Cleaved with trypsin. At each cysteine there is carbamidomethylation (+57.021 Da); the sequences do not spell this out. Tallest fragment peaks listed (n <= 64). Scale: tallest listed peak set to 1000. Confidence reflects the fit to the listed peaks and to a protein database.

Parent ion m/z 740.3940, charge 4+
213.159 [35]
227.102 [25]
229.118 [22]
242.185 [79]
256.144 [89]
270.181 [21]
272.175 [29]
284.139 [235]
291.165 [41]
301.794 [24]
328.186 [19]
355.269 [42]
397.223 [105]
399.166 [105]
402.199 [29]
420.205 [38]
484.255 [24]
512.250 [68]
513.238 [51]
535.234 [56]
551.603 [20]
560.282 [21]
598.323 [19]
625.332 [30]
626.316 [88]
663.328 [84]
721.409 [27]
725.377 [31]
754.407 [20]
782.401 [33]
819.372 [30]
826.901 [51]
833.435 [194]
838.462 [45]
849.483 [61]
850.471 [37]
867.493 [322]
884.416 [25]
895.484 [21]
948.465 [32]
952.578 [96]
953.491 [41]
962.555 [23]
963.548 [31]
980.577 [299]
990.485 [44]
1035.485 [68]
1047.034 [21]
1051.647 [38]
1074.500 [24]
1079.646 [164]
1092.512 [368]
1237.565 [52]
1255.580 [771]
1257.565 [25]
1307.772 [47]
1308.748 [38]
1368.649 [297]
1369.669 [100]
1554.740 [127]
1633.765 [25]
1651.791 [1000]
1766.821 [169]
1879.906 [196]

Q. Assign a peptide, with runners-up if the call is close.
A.
  LKLPEGTQIVIDPWIYGSDGIKDESGK - 99%

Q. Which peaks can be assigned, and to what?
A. internal IV 213.159, internal PE 227.102, internal ID 229.118, b2+ 242.185, internal PW-CO 256.144, internal PW 284.139, y3+ 291.165, internal VID 328.186, b3+ 355.269, internal PWI 397.223, internal DPW 399.166, y4-H2O+ 402.199, y4+ 420.205, internal IDPW 512.250, y5+ 535.234, internal PWIY 560.282, internal PEGTQI 626.316, y6+ 663.328, y8+ 833.435, b8-H2O+ 849.483, b8-NH3+ 850.471, b8+ 867.493, y9+ 948.465, a9+ 952.578, b9-H2O+ 962.555, b9-NH3+ 963.548, b9+ 980.577, y10+ 1035.485, a10+ 1051.647, y11-H2O+ 1074.500, b10+ 1079.646, y11+ 1092.512, y12-H2O+ 1237.565, y12+ 1255.580, y13+ 1368.649, y14+ 1554.740, y15-H2O+ 1633.765, y15+ 1651.791, y16+ 1766.821, y17+ 1879.906

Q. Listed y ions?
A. y3, y4, y5, y6, y8, y9, y10, y11, y12, y13, y14, y15, y16 and y17.

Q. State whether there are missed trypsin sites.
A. 2: after K2 and K22.

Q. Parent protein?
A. Amine oxidase (SMACR_08598, A0A8S8ZVK4), residues 165 to 191.